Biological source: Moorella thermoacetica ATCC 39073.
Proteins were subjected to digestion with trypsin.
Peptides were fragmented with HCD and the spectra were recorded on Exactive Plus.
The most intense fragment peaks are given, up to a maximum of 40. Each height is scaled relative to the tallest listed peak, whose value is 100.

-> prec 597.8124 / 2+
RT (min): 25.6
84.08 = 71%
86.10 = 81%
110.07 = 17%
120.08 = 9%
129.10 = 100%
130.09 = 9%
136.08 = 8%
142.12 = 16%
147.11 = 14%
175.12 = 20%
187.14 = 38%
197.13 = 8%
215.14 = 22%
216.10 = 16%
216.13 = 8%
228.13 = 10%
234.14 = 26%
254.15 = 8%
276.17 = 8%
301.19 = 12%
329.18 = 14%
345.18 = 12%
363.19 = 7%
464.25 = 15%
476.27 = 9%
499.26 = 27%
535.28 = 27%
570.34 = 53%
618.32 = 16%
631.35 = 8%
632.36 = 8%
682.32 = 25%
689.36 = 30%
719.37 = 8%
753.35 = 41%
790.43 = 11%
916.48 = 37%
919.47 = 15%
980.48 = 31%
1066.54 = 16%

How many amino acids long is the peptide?
12 amino acid residues.

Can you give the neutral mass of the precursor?
1193.610 Da, i.e. (m/z − 1.00728) × 2.

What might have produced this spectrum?
LTGGLAM[+15.9949]ASTTR, 99%

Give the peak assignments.
86.10 is immonium L/I; 175.12 is y1; 187.14 is a2; 197.13 is b2-H2O; 215.14 is b2; 216.10 is internal TGG; 228.13 is internal GGL; 254.15 is b3-H2O; 276.17 is y2; 301.19 is a4; 329.18 is b4; 464.25 is y4; 535.28 is y5; 618.32 is y6-CH4SO; 682.32 is y6; 689.36 is y7-CH4SO; 753.35 is y7; 916.48 is y10-CH4SO; 980.48 is y10